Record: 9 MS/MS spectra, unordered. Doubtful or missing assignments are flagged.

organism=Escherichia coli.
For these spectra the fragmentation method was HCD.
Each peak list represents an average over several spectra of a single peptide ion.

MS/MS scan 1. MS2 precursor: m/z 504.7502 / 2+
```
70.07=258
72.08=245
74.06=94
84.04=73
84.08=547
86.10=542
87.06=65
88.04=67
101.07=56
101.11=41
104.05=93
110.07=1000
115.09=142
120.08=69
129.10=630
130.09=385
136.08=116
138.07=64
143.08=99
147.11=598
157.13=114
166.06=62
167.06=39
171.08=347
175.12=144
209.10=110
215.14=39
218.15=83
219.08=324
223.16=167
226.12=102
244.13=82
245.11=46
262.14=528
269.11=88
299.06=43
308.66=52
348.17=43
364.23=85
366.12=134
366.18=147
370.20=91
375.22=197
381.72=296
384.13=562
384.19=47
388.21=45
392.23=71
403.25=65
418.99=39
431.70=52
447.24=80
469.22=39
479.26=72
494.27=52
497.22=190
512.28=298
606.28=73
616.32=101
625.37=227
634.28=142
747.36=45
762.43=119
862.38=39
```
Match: DMHIHLDK
Probability correct: 0.99
Peak identities: imm. K-NH3 (84.08) | imm. L/I (86.10) | a1 (88.04) | imm. K (101.11) | imm. M (104.05) | imm. H (110.07) | y1-H2O (129.10) | y1-NH3 (130.09) | y1 (147.11) | a2 (219.08) | y2-H2O (244.13) | y2-NH3 (245.11) | y2 (262.14) | internal MH (269.11) | internal IHL (364.23) | b3-H2O (366.12) | internal HLD (366.18) | y3 (375.22) | y6++ (381.72) | b3 (384.13) | internal HIH (388.21) | b7++ (431.70) | y7++ (447.24) | a4 (469.22) | internal IHLD (479.26) | y4-H2O (494.27) | b4 (497.22) | y4 (512.28) | a5 (606.28) | y5 (625.37) | b5 (634.28) | b6 (747.36) | y6 (762.43) | b7 (862.38)

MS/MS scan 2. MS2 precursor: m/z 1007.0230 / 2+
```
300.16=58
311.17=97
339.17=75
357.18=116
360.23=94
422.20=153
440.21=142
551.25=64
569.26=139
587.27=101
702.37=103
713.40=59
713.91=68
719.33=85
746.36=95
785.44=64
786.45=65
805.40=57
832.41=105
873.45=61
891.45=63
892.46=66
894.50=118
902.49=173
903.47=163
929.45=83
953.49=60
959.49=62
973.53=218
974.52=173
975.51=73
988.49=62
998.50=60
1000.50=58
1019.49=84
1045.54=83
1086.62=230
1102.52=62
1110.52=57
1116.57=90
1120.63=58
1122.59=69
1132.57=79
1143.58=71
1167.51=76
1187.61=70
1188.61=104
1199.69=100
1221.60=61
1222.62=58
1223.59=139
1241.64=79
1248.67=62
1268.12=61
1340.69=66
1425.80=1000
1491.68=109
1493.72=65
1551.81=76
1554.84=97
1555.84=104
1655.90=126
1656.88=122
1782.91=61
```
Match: EN[Deamidated]ITEPEILASLDELIGR
Probability correct: 0.90
Peak identities: y6 (702.37) | y13++ (713.40) | y13++ isotope (713.91) | y8 (902.49) | y9 (973.53) | y9 isotope (974.52) | y9 2nd isotope (975.51) | precursor-NH3++ (998.50) | y10 (1086.62) | y11 (1199.69) | y13 (1425.80) | y14 (1554.84) | y14 isotope (1555.84) | y15 (1655.90) | y15 isotope (1656.88)

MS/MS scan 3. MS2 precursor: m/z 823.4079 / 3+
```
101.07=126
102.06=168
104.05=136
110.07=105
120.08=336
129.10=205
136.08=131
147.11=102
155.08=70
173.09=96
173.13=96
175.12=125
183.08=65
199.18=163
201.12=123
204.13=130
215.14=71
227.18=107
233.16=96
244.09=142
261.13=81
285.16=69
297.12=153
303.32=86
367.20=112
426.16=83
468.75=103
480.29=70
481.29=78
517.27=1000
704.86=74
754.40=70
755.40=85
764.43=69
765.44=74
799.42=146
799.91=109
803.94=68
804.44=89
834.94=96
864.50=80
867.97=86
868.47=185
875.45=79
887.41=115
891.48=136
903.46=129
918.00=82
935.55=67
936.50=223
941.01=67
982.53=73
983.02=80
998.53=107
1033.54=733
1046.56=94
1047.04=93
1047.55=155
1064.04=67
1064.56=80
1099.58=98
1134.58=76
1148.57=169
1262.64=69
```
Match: EANEQFDLIFIDPPTFSNSKR
Probability correct: 0.90
Peak identities: imm. Q (101.07) | a1 (102.06) | imm. F (120.08) | a2 (173.09) | y1 (175.12) | b2-H2O (183.08) | internal LI-CO (199.18) | internal LI (227.18) | internal NE (244.09) | b3-H2O (297.12) | b4-H2O (426.16) | y8++ (468.75) | y9++ (517.27) | y12++ (704.86) | y15++ (875.45) | y9 (1033.54) | y19++ (1134.58) | y10 (1148.57)

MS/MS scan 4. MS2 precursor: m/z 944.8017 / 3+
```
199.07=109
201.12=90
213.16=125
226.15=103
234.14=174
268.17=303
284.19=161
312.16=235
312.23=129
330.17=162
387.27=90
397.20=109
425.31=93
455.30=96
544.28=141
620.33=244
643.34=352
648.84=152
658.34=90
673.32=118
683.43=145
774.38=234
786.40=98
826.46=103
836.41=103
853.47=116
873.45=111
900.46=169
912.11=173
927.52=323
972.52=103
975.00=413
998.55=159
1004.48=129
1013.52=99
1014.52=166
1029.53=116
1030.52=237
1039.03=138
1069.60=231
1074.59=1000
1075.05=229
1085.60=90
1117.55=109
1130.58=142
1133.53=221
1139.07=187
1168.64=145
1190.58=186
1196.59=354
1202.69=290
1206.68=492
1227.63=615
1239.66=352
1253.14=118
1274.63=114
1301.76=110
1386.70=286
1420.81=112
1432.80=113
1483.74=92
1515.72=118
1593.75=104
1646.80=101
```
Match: E[Glu->pyro-Glu]SLLDEAQGADC[Carbamidomethyl]LM[Oxidation]VKPAGAYLDIVR
Probability correct: 0.60
Peak identities: b2 (199.07) | b3 (312.16) | y3 (387.27) | y10 (1074.59) | y11 (1202.69) | y12 (1301.76)

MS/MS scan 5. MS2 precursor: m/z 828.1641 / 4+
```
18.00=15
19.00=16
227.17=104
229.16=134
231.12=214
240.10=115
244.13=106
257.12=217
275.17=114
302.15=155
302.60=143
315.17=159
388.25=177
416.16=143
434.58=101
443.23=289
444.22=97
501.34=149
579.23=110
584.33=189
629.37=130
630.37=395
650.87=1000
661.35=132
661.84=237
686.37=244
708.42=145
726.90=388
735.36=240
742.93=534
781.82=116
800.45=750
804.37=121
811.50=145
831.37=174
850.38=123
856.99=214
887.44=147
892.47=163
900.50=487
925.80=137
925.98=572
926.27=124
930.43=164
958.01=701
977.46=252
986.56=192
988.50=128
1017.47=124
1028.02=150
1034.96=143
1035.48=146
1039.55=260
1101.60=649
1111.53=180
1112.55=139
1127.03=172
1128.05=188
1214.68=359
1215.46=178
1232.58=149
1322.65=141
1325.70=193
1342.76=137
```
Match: EDPRDAFVSNTYDSLDALPAGSIVGTSSLRR
Probability correct: 0.90
Peak identities: y13++ (650.87) | internal PRDAFV (686.37) | y15++ (742.93) | y16++ (800.45) | b7 (831.37) | y17++ (856.99) | y18++ (900.50) | b8 (930.43) | y19++ (958.01) | b9 (1017.47) | y20++ (1039.55) | b11 (1232.58)

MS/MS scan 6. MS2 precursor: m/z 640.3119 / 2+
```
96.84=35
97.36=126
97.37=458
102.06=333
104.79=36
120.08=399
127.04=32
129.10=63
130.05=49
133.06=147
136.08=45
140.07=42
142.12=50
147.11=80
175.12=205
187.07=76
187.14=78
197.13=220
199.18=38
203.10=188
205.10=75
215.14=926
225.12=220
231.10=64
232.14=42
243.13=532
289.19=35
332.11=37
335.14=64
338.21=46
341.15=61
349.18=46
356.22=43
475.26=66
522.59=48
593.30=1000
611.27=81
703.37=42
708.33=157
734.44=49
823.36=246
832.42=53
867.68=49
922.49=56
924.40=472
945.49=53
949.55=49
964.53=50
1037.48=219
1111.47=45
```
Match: ELLTN[Deamidated]DPFSSR
Probability correct: 0.99
Peak identities: a1 (102.06) | imm. F (120.08) | y1 (175.12) | a2 (215.14) | b2-H2O (225.12) | b2 (243.13) | internal TN[Deamidated]D (332.11) | b3-H2O (338.21) | y3 (349.18) | b3 (356.22) | y5 (593.30) | y6 (708.33) | y7 (823.36) | y8 (924.40) | y9 (1037.48)

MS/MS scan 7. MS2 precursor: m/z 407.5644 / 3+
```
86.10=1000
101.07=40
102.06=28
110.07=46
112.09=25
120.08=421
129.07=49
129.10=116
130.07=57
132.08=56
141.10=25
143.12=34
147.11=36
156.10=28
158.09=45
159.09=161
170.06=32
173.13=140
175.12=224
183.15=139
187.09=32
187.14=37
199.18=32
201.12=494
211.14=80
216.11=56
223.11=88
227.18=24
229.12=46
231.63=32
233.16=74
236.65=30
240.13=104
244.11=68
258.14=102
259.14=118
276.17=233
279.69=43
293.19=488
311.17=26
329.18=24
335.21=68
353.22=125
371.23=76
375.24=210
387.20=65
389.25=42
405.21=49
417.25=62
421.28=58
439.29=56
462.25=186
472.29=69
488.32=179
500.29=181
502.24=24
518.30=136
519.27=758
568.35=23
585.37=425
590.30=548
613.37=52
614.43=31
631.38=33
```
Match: EKLFIAGWTR
Probability correct: 0.99
Peak identities: imm. L/I (86.10) | internal AG-CO (101.07) | a1 (102.06) | imm. R-NH3 (112.09) | imm. F (120.08) | internal AG (129.07) | y1-NH3 (158.09) | imm. W (159.09) | y1 (175.12) | internal GW-CO (216.11) | y3-NH3++ (223.11) | y3++ (231.63) | b2-H2O (240.13) | internal GW (244.11) | b2 (258.14) | y2-NH3 (259.14) | y2 (276.17) | b3-H2O (353.22) | b3 (371.23) | internal KLF (389.25) | y3 (462.25) | b4-H2O (500.29) | y4-NH3 (502.24) | b4 (518.30) | y4 (519.27) | y5 (590.30) | b5-H2O (613.37) | b5 (631.38)

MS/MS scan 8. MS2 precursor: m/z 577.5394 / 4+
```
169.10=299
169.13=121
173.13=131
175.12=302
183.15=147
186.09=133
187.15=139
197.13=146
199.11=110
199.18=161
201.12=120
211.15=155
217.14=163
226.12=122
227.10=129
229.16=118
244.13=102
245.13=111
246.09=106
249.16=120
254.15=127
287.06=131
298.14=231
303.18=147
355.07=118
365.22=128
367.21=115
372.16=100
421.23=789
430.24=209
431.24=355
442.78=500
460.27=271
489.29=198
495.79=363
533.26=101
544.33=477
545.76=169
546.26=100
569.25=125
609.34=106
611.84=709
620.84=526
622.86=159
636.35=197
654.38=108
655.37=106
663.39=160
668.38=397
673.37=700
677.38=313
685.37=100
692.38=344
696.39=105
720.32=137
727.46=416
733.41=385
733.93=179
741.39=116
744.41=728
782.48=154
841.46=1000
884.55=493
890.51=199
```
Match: EMLLDAM[Oxidation]ENPEKYPQLTIR
Probability correct: 0.45
Could also be: EM[Oxidation]LLDAMENPEKYPQLTIR [0.45]
Peak identities (best match): y1 (175.12) | y10++ (622.86) | y6 (727.46) | y12++ (744.41) | y7 (890.51)

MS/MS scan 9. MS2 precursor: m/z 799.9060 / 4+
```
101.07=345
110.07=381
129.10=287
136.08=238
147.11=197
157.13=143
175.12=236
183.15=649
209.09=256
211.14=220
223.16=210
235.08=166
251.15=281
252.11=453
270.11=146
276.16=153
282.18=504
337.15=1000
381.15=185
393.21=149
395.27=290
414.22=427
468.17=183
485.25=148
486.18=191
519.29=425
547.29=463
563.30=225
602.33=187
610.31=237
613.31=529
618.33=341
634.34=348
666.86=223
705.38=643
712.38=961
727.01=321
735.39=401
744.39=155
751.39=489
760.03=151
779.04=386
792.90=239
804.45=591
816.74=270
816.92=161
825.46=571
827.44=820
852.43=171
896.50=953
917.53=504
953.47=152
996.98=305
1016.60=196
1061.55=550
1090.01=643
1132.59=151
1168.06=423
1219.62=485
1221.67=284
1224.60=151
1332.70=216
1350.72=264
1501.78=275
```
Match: EPQPIALLGVGESSDAYHISAPHPQGEGAIR
Probability correct: 0.99
Peak identities: imm. Q (101.07) | imm. H (110.07) | imm. Y (136.08) | y1 (175.12) | internal PI-CO (183.15) | b2-H2O (209.09) | internal PI (211.14) | internal HI-CO (223.16) | internal HI (251.15) | internal PIA (282.18) | b3-H2O (337.15) | internal PIAL (395.27) | y8++ (414.22) | internal AYHI (485.25) | b5-H2O (547.29) | y6 (602.33) | y12++ (610.31) | b6-H2O (618.33) | y13++ (666.86) | y7-H2O (712.38) | y21+++ (727.01) | y14++ (735.39) | y22+++ (760.03) | y23+++ (779.04) | y24+++ (816.74) | y15++ (816.92) | y8 (827.44) | y16++ (852.43) | y18++ (953.47) | y19++ (996.98) | y10 (1061.55) | y21++ (1090.01) | y11 (1132.59) | y23++ (1168.06) | y12 (1219.62) | y24++ (1224.60) | y13 (1332.70)